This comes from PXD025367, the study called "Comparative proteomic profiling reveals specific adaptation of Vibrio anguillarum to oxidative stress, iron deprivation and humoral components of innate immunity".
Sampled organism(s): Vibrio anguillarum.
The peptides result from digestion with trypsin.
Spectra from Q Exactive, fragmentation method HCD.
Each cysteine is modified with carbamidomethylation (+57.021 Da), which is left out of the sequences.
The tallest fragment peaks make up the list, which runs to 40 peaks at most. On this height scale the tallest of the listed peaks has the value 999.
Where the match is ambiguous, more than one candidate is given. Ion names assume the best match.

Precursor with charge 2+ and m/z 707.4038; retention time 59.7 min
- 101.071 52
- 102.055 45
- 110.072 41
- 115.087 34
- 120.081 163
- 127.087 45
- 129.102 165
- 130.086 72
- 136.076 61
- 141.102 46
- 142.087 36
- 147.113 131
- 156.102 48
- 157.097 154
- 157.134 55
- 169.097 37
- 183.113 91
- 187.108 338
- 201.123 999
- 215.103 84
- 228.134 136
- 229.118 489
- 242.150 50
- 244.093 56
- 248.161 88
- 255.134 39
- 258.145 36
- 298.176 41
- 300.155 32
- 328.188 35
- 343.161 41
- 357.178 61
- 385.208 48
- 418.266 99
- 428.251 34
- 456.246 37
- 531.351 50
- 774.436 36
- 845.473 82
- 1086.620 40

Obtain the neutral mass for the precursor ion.
Take the m/z, subtract 1.00728, multiply what remains by 2, and you get 1412.793 Da.

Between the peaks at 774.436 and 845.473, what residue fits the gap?
The distance between the peaks is 71.037, which fits the residue mass of alanine (A), 71.037.

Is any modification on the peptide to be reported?
No modifications to list.

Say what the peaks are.
E immonium	102.055
y1-H2O	129.102
y1-NH3	130.086
y1	147.113
int VG	157.097
a2	201.123
int VGA	228.134
b2	229.118
int GAL	242.150
int NE	244.093
y2	248.161
int ELG	300.155
b3	328.188
int NEL	357.178
b4	385.208
y4	418.266
a5	428.251
b5	456.246
y5	531.351
y7	774.436
y8	845.473
y11	1086.620

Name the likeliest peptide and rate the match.
DIVGALANELGLTK 99%

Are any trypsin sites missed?
It has none.

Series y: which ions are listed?
y1, y2, y4, y5, y7, y8 and y11.

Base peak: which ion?
m/z: 201.123 | Ion: a2 | Description: the first 2 residues (DI), charge 1+, minus CO

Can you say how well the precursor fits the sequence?
By calculation the m/z is 707.4010, which means an error of +3.9 ppm.